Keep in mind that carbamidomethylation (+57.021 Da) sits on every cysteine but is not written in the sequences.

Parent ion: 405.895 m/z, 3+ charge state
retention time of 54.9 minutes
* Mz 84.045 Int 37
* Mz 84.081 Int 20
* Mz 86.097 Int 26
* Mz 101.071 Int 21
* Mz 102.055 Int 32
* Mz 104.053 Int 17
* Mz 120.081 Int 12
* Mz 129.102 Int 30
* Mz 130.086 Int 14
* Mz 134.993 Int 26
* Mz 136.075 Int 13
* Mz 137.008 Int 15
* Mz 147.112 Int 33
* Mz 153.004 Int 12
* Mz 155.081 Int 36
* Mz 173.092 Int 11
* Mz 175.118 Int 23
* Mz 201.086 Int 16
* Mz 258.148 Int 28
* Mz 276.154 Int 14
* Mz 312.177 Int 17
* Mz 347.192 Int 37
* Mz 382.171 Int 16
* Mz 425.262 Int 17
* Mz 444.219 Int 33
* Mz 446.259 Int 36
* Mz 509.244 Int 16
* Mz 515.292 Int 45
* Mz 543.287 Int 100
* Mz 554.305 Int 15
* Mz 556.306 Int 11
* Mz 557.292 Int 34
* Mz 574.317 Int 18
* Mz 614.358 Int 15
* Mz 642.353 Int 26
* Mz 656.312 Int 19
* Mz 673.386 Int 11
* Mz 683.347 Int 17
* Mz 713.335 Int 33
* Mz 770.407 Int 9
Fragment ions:
147.112,y1 +K
276.154,y2 +E
347.192,y3 +A
446.259,y4 +V
574.317,y5 +Q
673.386,y6 +V
444.219,b4
543.287,b5 +V
642.353,b6 +V
770.407,b7 +Q
129.102,y1-H2O
130.086,y1-NH3
556.306,y5-H2O
557.292,y5-NH3
515.292,a5
614.358,a6
173.092,internal AE-CO
201.086,internal AE
84.045,imm(E-H2O)
84.081,imm(K-NH3)
101.071,imm(Q)
102.055,imm(E)
First choice: TREGVVQVAEK - secure, 99%
Elemental formula: C51H90N16O18
Explained intensity: 63%
Bonds covered: 7 of 10
From protein: Beta-synuclein (SNCB, H9FYT2)
Protein positions: 44-54
Observed mass: 1214.663 Da

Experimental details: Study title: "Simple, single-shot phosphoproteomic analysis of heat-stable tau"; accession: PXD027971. The study covers Macaca mulatta and Rattus norvegicus. The sample: material: dorsolateral prefrontal cortex; time: 19.5 years of age; age group: aged, low tau phosphorylation; extract: heat-stable fraction, total lysate (unenriched). The digest was prepared with trypsin. Analysis was carried out on Q Exactive.